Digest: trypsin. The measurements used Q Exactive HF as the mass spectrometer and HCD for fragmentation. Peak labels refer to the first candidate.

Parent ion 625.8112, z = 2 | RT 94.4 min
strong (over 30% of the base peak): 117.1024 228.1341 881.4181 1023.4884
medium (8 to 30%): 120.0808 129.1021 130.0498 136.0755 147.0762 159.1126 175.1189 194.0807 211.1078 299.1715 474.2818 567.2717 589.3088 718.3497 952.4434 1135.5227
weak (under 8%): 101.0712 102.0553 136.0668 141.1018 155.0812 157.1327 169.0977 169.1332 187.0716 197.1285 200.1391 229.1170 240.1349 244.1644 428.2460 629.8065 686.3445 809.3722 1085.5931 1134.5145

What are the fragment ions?
y(8) = 1023.4884, b(2) = 228.1341, y(6) = 881.4181, y(7) = 952.4434, imm(Y) = 136.0755, y(3) = 474.2818, b(2)-NH3 = 211.1078, b(3) = 299.1715, y(1) = 175.1189, y(9)-H2O++ = 567.2717, y(4) = 589.3088, y(5) = 718.3497, y(9)-NH3 = 1134.5145, a(2) = 200.1391, imm(Q) = 101.0712, imm(E) = 102.0553

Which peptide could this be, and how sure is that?
VQAAYEDWLR [almost certain, 99%]